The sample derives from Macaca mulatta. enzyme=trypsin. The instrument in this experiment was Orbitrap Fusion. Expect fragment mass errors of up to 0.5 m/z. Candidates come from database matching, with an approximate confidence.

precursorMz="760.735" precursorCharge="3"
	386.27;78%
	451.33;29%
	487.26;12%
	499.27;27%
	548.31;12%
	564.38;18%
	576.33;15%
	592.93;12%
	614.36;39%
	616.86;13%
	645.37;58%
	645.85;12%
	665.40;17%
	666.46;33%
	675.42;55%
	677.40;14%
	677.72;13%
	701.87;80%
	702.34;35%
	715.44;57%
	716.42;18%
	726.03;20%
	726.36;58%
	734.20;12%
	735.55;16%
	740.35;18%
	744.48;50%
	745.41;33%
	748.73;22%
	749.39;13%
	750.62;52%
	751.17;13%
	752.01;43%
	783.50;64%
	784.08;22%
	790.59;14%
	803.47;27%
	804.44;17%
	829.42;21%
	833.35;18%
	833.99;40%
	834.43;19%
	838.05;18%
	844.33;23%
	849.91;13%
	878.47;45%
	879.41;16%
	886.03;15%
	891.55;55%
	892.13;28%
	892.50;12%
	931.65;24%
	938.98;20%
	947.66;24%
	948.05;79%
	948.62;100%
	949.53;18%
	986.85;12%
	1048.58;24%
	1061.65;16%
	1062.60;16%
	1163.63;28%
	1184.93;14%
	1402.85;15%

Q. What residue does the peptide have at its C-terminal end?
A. Arginine (R).

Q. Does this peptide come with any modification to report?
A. Yes, it carries a TMTpro tag on the N-terminus.

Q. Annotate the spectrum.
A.
701.87 b10^2
948.05 b14^2
386.27 y3
783.50 b11^2
645.37 b9^2
715.44 y6
891.55 b13^2
675.42 b4 or y11^2
878.47 y7
833.99 b12^2
614.36 y5
1163.63 y10
803.47 b5 or y13^2
499.27 y4
931.65 b6
1048.58 y9
938.98 b14-H2O^2
716.42 y6 M+1
879.41 y7 M+1
576.33 b3
1402.85 b10
616.86 b8^2
548.31 a3

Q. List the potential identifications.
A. {"[TMTpro]-GLTVQQWDGLYTDLPNR": "99%"}

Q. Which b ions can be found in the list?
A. b3, b6, b8, b9, b10, b11, b12, b13 and b14.

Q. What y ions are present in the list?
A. y3, y4, y5, y6, y7, y9 and y10.

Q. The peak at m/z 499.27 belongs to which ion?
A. What appears at m/z 499.27 is y4, namely the last 4 residues (LPNR), charge 1+.

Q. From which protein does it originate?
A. Phosphoacetylglucosamine mutase (EGK_15116, G7MPT5), residues 462 to 478 (other genes whose proteins hold it: 1).